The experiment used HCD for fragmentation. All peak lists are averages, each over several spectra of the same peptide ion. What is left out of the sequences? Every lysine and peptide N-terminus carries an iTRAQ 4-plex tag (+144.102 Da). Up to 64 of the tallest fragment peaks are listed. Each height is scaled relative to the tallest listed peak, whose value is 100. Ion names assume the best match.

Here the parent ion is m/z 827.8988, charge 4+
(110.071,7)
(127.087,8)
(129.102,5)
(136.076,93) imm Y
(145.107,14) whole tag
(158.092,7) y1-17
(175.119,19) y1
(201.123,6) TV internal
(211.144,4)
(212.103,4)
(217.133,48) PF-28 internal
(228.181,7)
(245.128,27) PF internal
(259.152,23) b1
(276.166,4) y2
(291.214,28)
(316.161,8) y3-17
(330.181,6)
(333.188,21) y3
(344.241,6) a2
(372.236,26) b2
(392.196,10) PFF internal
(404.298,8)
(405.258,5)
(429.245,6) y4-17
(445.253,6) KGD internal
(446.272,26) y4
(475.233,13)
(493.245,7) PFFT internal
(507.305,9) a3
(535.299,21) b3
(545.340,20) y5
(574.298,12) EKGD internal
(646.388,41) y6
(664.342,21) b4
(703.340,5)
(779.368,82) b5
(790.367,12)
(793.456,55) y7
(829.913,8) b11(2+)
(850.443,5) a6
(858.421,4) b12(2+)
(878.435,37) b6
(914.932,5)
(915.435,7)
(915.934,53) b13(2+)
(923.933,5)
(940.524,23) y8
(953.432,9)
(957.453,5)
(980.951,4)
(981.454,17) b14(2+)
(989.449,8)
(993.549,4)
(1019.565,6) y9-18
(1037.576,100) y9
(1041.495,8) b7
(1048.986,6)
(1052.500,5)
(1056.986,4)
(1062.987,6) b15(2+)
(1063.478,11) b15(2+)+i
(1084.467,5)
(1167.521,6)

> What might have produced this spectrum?
NLYEDVYSEEKGDMYM[Oxidation]PFFTVLGTR - good, 85%; NLYEDVYSEEKGDM[Oxidation]YMPFFTVLGTR - speculative, 15%

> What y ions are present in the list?
y1, y2, y3, y4, y5, y6, y7, y8 and y9.